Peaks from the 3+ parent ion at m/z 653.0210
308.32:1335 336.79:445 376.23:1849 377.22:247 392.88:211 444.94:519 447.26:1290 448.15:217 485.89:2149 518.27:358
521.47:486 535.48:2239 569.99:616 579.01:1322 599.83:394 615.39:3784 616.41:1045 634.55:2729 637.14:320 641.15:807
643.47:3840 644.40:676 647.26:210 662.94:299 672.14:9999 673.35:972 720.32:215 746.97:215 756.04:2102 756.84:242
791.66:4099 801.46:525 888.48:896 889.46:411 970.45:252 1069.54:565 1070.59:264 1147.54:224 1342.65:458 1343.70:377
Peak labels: 376.23 y1 +K[TMT6plex] | 447.26 y2 +A | 518.27 y3 +A | 615.39 y4 +P | 308.32 y4(2+) | 336.79 y5(2+) +G | 801.46 y6 +E | 888.48 y7 +S | 444.94 y7(2+) | 392.88 b5(2+) | 970.45 b7 +AD | 485.89 b7(2+) | 1069.54 b8 +V | 535.48 b8(2+) | 579.01 b9(2+) +S | 643.47 b10(2+) +E | 1342.65 b11 +G | 672.14 b11(2+) | 720.32 b12(2+) +P | 756.04 b13(2+) +A | 791.66 b14(2+) +A | 634.55 b10-18(2+) | 662.94 b11-18(2+) | 746.97 b13-18(2+) | 377.22 y1 isotope | 448.15 y2 isotope | 616.41 y4 isotope | 889.46 y7 isotope | 1070.59 b8 isotope | 1343.70 b11 isotope
Best candidate: [TMT6plex]-HAAFQADVSEGPAAK[TMT6plex]
Confidence: 99%
PTMs: a TMT 6/10/11-plex tag on the N-terminus and a TMT 6/10/11-plex tag on K15 | Calculated mass: 1956.0471 Da | Precursor mass error: -3.0 ppm | Cleavages seen: 9 of 14 | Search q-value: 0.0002 | Organism: Rattus norvegicus | Observed mass: 1956.041 Da

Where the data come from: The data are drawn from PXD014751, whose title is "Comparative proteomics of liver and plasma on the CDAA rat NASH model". Source organism: Rattus norvegicus. Enzyme: trypsin. MS2 spectra: CID, acquired on Orbitrap Fusion Lumos. Fragments were measured at unit resolution, so match them within 0.5 m/z.